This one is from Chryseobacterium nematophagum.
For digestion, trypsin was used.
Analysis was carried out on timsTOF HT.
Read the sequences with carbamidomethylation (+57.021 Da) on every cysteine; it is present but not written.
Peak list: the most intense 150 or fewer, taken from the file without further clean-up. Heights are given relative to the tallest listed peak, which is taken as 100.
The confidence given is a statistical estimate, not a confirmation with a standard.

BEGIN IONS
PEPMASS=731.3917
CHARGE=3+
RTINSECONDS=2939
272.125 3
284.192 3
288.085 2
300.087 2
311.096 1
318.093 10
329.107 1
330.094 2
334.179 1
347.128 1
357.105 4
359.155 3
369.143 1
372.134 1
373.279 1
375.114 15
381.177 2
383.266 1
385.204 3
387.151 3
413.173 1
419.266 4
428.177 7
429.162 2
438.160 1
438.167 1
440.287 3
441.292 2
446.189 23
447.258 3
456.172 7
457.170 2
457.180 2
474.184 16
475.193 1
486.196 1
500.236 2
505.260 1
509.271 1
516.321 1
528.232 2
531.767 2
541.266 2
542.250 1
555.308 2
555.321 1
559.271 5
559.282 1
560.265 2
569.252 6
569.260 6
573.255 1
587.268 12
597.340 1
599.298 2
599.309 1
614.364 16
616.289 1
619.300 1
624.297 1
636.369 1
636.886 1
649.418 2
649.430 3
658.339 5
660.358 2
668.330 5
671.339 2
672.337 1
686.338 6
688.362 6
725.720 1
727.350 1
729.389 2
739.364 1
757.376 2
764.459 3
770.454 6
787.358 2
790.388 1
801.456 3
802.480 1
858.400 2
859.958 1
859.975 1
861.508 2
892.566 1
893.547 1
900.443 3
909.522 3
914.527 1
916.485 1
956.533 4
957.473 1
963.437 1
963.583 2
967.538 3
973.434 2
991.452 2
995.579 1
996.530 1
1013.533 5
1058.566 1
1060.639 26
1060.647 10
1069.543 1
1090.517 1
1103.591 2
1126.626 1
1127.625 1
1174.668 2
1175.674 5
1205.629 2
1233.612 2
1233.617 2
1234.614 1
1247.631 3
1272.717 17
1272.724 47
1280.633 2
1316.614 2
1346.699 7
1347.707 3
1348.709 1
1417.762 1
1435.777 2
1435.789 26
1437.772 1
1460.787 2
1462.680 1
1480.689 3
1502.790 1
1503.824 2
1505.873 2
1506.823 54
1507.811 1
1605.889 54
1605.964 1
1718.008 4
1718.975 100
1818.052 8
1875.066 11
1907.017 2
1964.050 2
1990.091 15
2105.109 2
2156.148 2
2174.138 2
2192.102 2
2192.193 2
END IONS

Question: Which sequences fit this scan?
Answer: SDDGVLVAYPN(deam)PAKDYLIIK
Confidence: secure, 98%

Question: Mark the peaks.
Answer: 373.279 -> y3, 649.430 -> y5, 764.459 -> y6, 892.566 -> y7, 963.583 -> y8, 1060.639 -> y9, 1175.674 -> y10, 1272.717 -> y11, 1435.777 -> y12, 1506.823 -> y13, 1605.889 -> y14, 1718.975 -> y15, 1818.052 -> y16, 909.522 -> y16^2, 1875.066 -> y17, 1990.091 -> y18, 2105.109 -> y19, 318.093 -> b3, 375.114 -> b4, 474.184 -> b5, 587.268 -> b6, 686.338 -> b7, 757.376 -> b8, 1417.762 -> y12-H2O, 300.087 -> b3-H2O, 357.105 -> b4-H2O, 456.172 -> b5-H2O, 569.260 -> b6-H2O, 668.330 -> b7-H2O, 739.364 -> b8-H2O, 446.189 -> a5, 559.271 -> a6, 658.339 -> a7, 725.720 -> p-NH3^3, 272.125 -> internal DGV, 288.085 -> internal DDG, 334.179 -> internal VAY, 381.177 -> internal PN(deam)PA, 383.266 -> internal VLVA, 387.151 -> internal DDGV, 447.258 -> internal LVAY, 509.271 -> internal PN(deam)PAK, 624.297 -> internal PN(deam)PAKD